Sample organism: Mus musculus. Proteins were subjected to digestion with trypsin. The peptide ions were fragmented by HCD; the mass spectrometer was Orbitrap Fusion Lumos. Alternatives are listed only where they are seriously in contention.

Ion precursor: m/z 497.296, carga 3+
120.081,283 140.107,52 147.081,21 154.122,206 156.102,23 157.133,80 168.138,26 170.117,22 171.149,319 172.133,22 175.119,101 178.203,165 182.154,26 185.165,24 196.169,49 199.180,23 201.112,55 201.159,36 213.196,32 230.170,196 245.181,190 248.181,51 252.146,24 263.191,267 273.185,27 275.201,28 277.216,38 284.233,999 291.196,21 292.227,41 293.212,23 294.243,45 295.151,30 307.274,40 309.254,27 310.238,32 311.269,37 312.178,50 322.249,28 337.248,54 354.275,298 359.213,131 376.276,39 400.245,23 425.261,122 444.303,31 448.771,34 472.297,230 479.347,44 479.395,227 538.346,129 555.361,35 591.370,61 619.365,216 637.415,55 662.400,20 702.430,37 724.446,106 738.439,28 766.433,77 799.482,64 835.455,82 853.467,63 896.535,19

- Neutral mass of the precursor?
  1488.866 Da = 3 × (m/z − 1.00728).

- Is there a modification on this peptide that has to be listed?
  Yes. Mods: a TMT 6/10/11-plex tag on the N-terminus.

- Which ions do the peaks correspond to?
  {"y1": 175.119, "y2": 312.178, "y3": 425.261, "y4": 538.346, "y5": 637.415, "y6": 724.446, "b1": 359.213, "b2": 472.297, "b3": 619.365, "b4": 766.433, "b5": 853.467, "y2-17": 295.151, "b5-18": 835.455, "a2": 444.303, "a3": 591.370, "a4": 738.439, "F immonium": 120.081, "cleaved tag": 230.170}

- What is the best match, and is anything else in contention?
  [+229.1629]-ELFFSVLLHR
Estimated confidence: 99%
Other possibilities: none in contention

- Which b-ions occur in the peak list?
  b1, b2, b3, b4 and b5.

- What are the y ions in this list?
  y1, y2, y3, y4, y5 and y6.

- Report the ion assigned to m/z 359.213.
  The peak at m/z 359.213 comes from b1, that is, the first residue (E), charge 1+.